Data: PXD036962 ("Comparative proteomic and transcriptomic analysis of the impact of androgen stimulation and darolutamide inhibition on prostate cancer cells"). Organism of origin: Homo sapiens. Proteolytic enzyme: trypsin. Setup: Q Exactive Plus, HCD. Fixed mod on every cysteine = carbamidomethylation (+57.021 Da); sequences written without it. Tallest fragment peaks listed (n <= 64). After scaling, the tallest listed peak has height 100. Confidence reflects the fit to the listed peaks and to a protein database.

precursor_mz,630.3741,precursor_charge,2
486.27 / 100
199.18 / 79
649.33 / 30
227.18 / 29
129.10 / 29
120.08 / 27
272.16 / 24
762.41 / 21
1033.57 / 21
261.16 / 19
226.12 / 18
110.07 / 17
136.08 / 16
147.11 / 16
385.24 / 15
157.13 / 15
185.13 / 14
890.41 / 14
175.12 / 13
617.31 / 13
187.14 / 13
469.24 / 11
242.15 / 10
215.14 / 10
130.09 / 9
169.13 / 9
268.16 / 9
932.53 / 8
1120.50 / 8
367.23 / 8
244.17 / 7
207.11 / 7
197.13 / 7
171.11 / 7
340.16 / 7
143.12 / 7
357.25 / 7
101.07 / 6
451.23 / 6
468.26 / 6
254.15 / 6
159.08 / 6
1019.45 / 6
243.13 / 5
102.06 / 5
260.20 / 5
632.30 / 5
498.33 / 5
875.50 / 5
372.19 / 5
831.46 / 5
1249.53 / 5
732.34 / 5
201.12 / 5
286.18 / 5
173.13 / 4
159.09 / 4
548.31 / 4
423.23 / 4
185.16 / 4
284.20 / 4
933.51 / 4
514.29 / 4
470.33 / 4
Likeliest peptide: LITGIIYPQNK
Match probability: 0.99
Modified residues: none; Elemental formula: C59H98N14O16; Explained intensity: 70%; Bond coverage: 8 of 10; Source protein: Calpain-7 (CAPN7, Q9Y6W3); Species: Homo sapiens; Observed mass: 1258.734 Da; Order not fixed by the main ion series: P8-Q9
Peak assignments: y1 147.11; y2 261.16; y4 486.27; y5 649.33; y6 762.41; y7 875.50; y8 932.53; y9 1033.57; b2 227.18; b4 385.24; b5 498.33; y1-H2O 129.10; y1-NH3 130.09; y3-NH3 372.19; y4-H2O 468.26; y4-NH3 469.24; y5-NH3 632.30; b4-H2O 367.23; a2 199.18; a4 357.25; a5 470.33; internal GI-CO 143.12; internal TG 159.08; internal GI 171.11; internal IT-CO 187.14; internal IT-H2O 197.13; internal IT 215.14; internal PQ 226.12; internal ITG-H2O 254.15; internal ITG 272.16; internal GII 284.20; internal PQN 340.16; imm Q 101.07; imm Y 136.08